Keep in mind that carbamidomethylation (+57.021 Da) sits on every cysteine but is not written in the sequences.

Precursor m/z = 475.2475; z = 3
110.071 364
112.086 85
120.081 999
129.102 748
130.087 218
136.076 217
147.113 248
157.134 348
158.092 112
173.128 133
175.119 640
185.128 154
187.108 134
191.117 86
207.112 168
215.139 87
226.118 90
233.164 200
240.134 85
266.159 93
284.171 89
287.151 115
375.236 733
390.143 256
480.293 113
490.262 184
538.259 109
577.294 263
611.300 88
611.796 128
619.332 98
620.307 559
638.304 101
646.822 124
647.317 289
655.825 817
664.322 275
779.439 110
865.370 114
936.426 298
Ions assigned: {"Imm-F": 120.081, "y_12++": 655.825, "y_3": 375.236, "y_1": 175.119, "y_11++": 620.307, "a_2": 157.134, "y_9": 936.426, "y_12-NH3++": 647.317, "y_6": 664.322, "y_5": 577.294, "y_4": 490.262, "b_2": 185.128, "y_11-NH3++": 611.796, "y_12-H2O++": 646.822, "y_1-NH3": 158.092, "y_10-NH3++": 538.259, "y_11-H2O++": 611.300, "Imm-R-NH3": 112.086}
Proposed sequence: LAFRGSQSSDSIR, probability 99%
Modifications: none; Chemical formula: C59H98N20O21; Calculated mass: 1422.7215 Da; Mass error: -0.6 ppm; Intensity explained: 62%; Precursor neutral mass: 1422.721 Da

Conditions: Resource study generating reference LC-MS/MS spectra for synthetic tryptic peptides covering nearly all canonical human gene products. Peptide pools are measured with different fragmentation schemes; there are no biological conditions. Sample details: run type: standard. Peptide fragmentation: HCD. No biological sample was used; the peptides were synthesised.